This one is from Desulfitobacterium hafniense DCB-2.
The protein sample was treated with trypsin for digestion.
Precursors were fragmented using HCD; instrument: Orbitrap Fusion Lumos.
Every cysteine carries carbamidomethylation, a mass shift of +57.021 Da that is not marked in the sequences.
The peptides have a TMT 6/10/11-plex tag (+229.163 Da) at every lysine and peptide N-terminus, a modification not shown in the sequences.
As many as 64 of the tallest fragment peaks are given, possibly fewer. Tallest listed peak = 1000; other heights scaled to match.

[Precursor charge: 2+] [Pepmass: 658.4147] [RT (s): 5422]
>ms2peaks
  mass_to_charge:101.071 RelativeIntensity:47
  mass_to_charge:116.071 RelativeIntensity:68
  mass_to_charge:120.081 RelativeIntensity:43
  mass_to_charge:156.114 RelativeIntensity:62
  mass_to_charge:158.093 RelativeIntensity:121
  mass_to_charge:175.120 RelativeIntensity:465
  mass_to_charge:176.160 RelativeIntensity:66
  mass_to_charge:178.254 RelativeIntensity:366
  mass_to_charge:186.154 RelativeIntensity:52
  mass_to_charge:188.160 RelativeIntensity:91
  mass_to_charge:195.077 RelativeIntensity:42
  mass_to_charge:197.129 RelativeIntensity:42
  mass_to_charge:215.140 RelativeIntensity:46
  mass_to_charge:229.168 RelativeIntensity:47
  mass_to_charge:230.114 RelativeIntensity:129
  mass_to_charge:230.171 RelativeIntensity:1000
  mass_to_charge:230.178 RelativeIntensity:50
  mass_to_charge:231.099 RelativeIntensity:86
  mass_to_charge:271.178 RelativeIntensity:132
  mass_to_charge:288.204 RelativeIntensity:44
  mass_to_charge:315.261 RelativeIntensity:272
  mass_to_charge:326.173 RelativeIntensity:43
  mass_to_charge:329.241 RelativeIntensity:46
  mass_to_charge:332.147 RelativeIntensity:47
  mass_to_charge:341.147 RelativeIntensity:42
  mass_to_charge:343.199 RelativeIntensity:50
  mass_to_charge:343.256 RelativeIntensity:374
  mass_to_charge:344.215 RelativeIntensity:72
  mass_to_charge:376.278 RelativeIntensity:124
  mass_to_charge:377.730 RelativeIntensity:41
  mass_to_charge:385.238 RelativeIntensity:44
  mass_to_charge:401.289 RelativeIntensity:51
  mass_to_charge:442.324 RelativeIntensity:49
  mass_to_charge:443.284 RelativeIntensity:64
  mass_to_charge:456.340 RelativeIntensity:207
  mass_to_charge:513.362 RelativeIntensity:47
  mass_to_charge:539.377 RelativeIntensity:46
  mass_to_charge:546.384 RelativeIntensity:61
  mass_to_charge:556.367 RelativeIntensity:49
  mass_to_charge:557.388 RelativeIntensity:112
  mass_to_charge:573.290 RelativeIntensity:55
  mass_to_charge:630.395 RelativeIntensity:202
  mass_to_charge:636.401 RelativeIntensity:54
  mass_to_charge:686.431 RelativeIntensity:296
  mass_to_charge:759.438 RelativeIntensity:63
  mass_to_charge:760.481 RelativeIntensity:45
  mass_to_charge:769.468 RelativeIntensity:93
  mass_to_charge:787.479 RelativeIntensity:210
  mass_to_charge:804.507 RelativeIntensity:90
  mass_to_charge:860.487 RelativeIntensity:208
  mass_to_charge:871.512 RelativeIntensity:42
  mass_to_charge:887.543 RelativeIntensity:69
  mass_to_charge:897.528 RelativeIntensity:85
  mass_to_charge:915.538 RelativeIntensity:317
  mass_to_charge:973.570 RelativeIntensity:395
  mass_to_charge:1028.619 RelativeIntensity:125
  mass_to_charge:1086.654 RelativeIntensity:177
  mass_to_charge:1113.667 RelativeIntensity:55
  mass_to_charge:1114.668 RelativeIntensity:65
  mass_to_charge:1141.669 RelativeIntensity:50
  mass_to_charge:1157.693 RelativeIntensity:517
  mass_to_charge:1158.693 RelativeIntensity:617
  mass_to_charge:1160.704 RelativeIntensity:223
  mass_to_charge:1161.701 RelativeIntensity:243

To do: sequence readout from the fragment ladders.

The neutral mass calculated from the precursor m/z 658.4147 and charge 2+ is 1314.815 Da.

For the y series, read from the C-terminus and start from water plus a proton (19.018):
y1 175.120: +156.102 = R
y2 288.204: +113.084 = L/I
y3 401.289: +113.085 = L/I
y5 630.395: +229.106 = a gap consistent with Q + T
y6 759.438: +129.043 = E
y7 860.487: +101.049 = T
y8 973.570: +113.083 = L/I
The last y ion falls 342.25 short of MH+, which corresponds to L/I with the terminal +229.16

Here is the b series, read from the N-terminus and starting from a proton (1.007):
b1 343.256: +342.249 = L/I with the terminal +229.16
b2 456.340: +113.084 = L/I
b3 557.388: +101.048 = T
b4 686.431: +129.043 = E
b5 787.479: +101.048 = T
b6 915.538: +128.059 = Q
b7 1028.619: +113.081 = L/I
Taking water and the last b ion from MH+ leaves 269.19 = a gap consistent with L/I + R

Matched peptide: IITETQILR. Calculated mass: 1314.807 Da. Note that the steps do not separate L from I.

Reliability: 0.99
Labelled peaks: 101.071 [Q immonium] | 158.093 [y1-NH3] | 175.120 [y1] | 197.129 [internal IT-H2O] | 215.140 [internal IT] | 230.114 [internal TQ] | 230.171 [intact tag] | 231.099 [internal TE] | 271.178 [y2-NH3] | 288.204 [y2] | 315.261 [a1] | 332.147 [internal TET] | 343.199 [internal TQI] | 343.256 [b1] | 401.289 [y3] | 456.340 [b2] | 539.377 [b3-H2O] | 557.388 [b3] | 630.395 [y5] | 686.431 [b4] | 759.438 [y6] | 769.468 [b5-H2O] | 787.479 [b5] | 860.487 [y7] | 887.543 [a6] | 897.528 [b6-H2O] | 915.538 [b6] | 973.570 [y8] | 1028.619 [b7]